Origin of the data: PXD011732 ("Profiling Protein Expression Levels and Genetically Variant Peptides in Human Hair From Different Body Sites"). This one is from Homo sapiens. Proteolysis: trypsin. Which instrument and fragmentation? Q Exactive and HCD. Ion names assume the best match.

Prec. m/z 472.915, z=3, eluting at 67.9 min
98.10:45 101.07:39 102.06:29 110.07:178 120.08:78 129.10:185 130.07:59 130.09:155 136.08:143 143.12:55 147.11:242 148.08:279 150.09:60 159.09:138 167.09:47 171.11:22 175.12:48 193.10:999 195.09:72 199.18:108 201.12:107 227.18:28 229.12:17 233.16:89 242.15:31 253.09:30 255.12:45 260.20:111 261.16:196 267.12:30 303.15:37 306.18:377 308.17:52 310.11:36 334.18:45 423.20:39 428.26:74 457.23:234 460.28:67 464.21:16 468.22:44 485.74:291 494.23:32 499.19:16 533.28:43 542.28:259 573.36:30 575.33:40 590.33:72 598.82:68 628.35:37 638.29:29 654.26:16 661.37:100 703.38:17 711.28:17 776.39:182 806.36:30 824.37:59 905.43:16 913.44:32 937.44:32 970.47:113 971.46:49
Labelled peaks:
ion	m/z
y1	147.11
y2	260.20
y5	590.33
y6	661.37
y7	776.39
y8^2	457.23
y9	970.47
y9^2	485.74
y10^2	542.28
y11^2	598.82
b2	334.18
b9	971.46
y1-H2O	129.10
y1-NH3	130.09
y10-H2O^2	533.28
a1	193.10
a2	306.18
internal IG-CO	143.12
internal GH-CO	167.09
internal IG	171.11
internal GH	195.09
internal II-CO	199.18
internal II	227.18
internal HD	253.09
internal IGH	308.17
internal GHD	310.11
internal IGHD	423.20
Imm-H	110.07
Imm-Y	136.08
Imm-W	159.09
Match: [Carbamidomethyl]-YIIGHDAGSWLK
Chance of being right: 0.85
Chemical formula: C66H97N17O18
Matched intensity: 71%
From protein: Desmoglein-4 (DSG4, Q86SJ6)
Protein positions: 427-438
Taxon: Homo sapiens
Observed mass: 1415.723 Da
Order taken from the database: G8-S9